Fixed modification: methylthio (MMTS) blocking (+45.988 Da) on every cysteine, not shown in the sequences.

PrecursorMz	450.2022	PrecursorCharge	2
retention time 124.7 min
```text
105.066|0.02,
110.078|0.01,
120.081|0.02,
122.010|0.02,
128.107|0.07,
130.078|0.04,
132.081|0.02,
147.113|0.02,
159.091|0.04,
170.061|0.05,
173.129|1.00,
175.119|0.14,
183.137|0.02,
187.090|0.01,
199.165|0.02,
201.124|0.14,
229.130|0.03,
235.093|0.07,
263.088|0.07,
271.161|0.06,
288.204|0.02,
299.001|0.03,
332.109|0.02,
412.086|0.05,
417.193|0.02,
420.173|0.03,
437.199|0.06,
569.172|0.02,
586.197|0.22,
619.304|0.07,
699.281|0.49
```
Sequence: SILCCLR
Confidence in the match: 99%
Molecular formula: C35H66N10O9S4
Monoisotopic mass: 898.3897 Da
Precursor error: +0.2 ppm
Explained intensity: 81%
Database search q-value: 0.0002
Protein: Prostaglandin E synthase 3 (PTGES3, Q90955)
Protein positions: 58-64
Observed mass: 898.390 Da
Marked peaks:
175.12	y1
288.20	y2
437.20	y3
586.20	y4
699.28	y5
201.12	b2
420.17	y3-NH3
569.17	y4-NH3
173.13	a2
235.09	int. LC-CO
263.09	int. LC
299.00	int. CC
412.09	int. LCC

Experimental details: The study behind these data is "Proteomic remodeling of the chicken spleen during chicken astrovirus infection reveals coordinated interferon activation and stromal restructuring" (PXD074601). The sample was taken from Gallus gallus. Enzymatic digestion was performed using trypsin. Measured on Q Exactive.